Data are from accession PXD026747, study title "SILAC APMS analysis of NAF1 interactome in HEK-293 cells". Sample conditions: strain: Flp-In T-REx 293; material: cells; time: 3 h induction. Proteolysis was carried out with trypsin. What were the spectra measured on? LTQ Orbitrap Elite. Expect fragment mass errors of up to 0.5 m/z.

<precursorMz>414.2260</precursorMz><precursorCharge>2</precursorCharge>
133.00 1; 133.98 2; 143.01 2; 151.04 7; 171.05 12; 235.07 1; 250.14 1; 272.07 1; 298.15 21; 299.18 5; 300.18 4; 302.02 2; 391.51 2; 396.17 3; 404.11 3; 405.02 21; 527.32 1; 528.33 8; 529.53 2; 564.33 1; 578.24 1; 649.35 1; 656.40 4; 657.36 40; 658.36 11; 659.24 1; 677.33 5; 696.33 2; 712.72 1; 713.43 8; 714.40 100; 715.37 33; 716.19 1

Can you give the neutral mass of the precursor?
A neutral mass of 826.437 Da follows from (m/z − 1.00728) × 2.

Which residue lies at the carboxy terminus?
Lysine (K).

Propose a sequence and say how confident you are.
IGEDYVK(+4)
Match confidence: 99%
Competing matches: -

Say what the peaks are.
| m/z | ion |
|---|---|
| 714.40 | y6 |
| 657.36 | y5 |
| 715.37 | y6 isotope |
| 405.02 | p-H2O^2+ |
| 171.05 | b2 |
| 658.36 | y5 isotope |
| 528.33 | y4 |
| 151.04 | y1 |
| 677.33 | b6 |
| 300.18 | b3 |
| 396.17 | y3-NH3 |
| 133.98 | y1-NH3 |
| 529.53 | y4 isotope |
| 578.24 | b5 |

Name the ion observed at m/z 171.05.
The ion b2 gives the peak at m/z 171.05; it corresponds to the first 2 residues (IG), charge 1+.

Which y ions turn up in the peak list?
y1, y4, y5 and y6.

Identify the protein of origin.
Glycogen phosphorylase, liver form (PYGL, P06737), residues 508 to 514.

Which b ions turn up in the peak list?
b2, b3, b5 and b6.